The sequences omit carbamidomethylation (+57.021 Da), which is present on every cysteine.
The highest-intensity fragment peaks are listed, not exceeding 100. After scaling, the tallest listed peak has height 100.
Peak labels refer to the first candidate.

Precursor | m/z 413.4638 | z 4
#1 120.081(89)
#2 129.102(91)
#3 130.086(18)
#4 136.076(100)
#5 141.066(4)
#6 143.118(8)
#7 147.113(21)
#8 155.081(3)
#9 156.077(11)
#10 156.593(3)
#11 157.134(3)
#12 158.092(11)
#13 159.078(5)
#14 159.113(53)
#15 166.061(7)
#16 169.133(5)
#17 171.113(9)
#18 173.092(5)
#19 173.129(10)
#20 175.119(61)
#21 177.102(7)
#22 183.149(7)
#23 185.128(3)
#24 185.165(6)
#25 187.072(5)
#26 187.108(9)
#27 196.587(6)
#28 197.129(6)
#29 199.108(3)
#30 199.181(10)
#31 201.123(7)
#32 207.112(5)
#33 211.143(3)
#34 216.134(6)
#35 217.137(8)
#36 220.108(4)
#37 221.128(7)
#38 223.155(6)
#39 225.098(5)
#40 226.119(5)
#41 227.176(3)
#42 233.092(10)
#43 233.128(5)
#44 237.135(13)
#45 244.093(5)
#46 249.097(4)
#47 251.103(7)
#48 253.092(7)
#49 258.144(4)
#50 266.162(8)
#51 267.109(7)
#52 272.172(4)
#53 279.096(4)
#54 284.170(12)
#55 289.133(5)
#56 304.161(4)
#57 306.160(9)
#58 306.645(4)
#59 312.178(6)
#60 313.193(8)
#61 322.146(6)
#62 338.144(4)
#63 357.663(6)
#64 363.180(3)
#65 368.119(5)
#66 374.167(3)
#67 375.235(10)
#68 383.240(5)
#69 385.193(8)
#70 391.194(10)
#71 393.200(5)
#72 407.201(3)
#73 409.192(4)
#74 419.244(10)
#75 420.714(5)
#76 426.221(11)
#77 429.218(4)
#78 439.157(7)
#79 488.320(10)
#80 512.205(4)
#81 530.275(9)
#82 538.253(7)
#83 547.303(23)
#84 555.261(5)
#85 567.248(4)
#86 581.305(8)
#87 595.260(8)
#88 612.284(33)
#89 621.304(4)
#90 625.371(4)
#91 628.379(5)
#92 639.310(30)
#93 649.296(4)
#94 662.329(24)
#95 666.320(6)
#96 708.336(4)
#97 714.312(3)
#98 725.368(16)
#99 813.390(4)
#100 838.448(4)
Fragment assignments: 120.081 (imm(F)); 156.593 (y2++); 158.092 (y1-NH3); 175.119 (y1); 306.645 (y5++); 312.178 (y2); 322.146 (b5++); 357.663 (b6++); 368.119 (DHD internal); 374.167 (b3-NH3); 391.194 (b3); 407.201 (b7++); 409.192 (y3-NH3); 426.221 (y3); 439.157 (DHDA internal); 555.261 (y4); 595.260 (y5-NH3); 612.284 (y5); 708.336 (y6-NH3); 714.312 (b6); 725.368 (y6); 813.390 (b7); 838.448 (y7)
First choice: FKDHDAVILGENHR, 99%
Modified residues: none
Molecular formula: C72H111N23O22
Calculated monoisotopic mass: 1649.8274 Da
Error: -0.8 ppm
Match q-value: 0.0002
Source protein: Haem-binding uptake Tiki superfamily ChaN domain-containing protein (TDE_1290, Q73N65)
Residues: 42-55

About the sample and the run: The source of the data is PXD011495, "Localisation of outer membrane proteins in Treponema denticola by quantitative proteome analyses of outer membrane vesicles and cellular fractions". The sample was prepared from Treponema denticola ATCC 35405. Sample conditions: strain: ATCC 35405. The digestion used trypsin. Recorded on Q Exactive.